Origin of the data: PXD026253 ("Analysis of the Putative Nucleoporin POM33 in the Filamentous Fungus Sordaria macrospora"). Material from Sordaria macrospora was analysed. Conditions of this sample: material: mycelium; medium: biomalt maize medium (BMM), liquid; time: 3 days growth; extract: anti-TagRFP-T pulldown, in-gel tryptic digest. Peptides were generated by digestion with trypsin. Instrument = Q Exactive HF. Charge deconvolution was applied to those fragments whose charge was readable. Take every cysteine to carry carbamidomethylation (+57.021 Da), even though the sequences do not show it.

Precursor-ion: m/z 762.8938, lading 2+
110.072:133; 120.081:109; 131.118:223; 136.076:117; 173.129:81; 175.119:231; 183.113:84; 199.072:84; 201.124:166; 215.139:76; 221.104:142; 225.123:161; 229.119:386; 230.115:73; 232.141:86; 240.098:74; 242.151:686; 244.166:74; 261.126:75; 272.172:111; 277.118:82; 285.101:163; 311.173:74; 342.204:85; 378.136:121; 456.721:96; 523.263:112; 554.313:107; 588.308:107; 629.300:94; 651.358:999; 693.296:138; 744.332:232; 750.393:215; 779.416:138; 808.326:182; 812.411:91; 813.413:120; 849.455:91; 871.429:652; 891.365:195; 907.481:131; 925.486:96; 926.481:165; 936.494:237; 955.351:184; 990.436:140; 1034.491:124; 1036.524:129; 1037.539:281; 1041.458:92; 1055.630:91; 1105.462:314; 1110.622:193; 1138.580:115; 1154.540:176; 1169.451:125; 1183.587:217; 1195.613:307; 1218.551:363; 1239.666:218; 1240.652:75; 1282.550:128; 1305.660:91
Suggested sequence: VEIFEQQPPANPR (0.99)
Modified residues: none
Chemical formula: C68H105N19O21
Calculated mass: 1523.7732 Da
Precursor error: -0.1 ppm
Matched intensity: 24%
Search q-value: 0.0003
Source protein: RING-type E3 ubiquitin transferase (SMACR_07521, A0A8S8ZZC9)
Protein positions: 123-135
Species: Sordaria macrospora
Precursor neutral mass: 1523.773 Da
Marked peaks: imm(F) = 120.081; y1 = 175.119; a2 = 201.124; b2 = 229.119; y2 = 272.172; b3 = 342.204; y6 = 651.358; y7 = 779.416; y8 = 907.481; y9 = 1036.524; y10 = 1183.587